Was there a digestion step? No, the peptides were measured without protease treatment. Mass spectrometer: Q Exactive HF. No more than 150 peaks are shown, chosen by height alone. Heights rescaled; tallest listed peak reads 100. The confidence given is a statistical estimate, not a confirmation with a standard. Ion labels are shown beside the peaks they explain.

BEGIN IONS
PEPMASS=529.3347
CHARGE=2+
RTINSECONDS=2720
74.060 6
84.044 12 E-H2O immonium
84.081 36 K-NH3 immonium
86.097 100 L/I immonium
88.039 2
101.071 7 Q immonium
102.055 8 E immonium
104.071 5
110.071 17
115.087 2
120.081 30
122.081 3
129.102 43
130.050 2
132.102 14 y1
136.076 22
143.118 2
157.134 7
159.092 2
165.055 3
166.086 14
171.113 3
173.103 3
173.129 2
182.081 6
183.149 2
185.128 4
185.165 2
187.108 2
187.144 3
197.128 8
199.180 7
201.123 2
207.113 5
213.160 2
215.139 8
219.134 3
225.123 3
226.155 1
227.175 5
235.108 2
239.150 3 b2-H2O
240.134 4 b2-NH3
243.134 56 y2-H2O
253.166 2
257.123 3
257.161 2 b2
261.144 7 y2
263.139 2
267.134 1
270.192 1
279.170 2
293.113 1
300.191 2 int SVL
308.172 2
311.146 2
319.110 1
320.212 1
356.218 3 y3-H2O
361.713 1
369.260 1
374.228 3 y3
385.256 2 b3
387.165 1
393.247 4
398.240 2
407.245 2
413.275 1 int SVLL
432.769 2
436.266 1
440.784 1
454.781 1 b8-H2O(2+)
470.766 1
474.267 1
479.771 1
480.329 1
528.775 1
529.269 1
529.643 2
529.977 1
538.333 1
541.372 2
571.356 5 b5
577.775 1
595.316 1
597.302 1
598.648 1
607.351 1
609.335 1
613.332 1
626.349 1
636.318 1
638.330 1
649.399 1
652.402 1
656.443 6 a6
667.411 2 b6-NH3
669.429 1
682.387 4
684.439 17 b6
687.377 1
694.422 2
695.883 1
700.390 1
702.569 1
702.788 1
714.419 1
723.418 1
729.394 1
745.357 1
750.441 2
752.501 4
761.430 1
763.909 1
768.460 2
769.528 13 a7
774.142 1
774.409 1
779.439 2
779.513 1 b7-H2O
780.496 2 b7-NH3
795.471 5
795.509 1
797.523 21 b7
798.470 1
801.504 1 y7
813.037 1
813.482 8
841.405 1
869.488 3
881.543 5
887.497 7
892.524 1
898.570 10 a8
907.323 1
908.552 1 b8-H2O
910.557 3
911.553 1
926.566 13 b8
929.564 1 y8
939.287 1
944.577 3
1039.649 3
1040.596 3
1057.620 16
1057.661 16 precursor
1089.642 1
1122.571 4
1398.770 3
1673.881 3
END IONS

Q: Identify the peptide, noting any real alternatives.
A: KQKSVLLEL
Chance of being right: 99%
Likely interfering peptide: VAHTKIELF, charge 2, m/z 529.31; its peaks: y1 166.086, b2 171.113, y2 279.170, b3 308.172, y6 750.441, b7 779.439, y7 887.497, b8 892.524